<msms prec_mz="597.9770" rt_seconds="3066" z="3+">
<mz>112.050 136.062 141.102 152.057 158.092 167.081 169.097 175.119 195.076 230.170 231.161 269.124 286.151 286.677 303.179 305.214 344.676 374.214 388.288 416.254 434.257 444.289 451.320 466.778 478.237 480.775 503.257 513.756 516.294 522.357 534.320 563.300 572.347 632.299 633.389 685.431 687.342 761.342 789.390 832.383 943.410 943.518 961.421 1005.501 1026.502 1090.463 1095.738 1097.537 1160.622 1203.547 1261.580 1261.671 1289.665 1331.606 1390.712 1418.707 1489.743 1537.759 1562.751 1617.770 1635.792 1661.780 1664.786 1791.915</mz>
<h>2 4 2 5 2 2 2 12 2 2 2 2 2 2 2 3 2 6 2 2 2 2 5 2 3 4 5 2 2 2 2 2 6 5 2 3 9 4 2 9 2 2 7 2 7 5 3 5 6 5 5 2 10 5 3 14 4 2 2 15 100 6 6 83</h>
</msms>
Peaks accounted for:
- 158.092: y1-NH3+
- 175.119: y1+
- 231.161: b1++
- 286.151: y2-NH3+
- 286.677: b2-NH3++
- 303.179: y2+
- 305.214: tag ion
- 374.214: y3+
- 416.254: b4++
- 480.775: b5++
- 503.257: y4+
- 516.294: b6++
- 572.347: b2-NH3+
- 632.299: y5+
- 685.431: b3-NH3+
- 761.342: y6+
- 832.383: y7+
- 943.410: y8-H2O+
- 943.518: b5-NH3+
- 961.421: y8+
- 1090.463: y9+
- 1160.622: b7+
- 1203.547: y10+
- 1261.671: a8+
- 1289.665: b8+
- 1331.606: y11+
- 1390.712: a9+
- 1418.707: b9+
- 1489.743: b10+
- 1791.915: precursor+
ID: [TMTpro]-RQLEEAEEEAQR
Conf.: 0.99
Also possible: none
Formula: C67[13C]7H123N21[15N]2O28 | Mass error: +0.5 ppm | Matched intensity: 51% | Backbone bonds with an ion: 11 of 11 | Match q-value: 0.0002 | Protein match: Myosin-9 (Myh9, Q8VDD5)

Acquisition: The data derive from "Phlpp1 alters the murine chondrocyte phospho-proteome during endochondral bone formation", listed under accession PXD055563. The origin of the sample is Mus musculus. Experimental condition: material: chondrocytes; extract: phosphopeptide enriched (Fe-NTA); fraction: 06. Digestion was done with trypsin. Run on Orbitrap Fusion Lumos.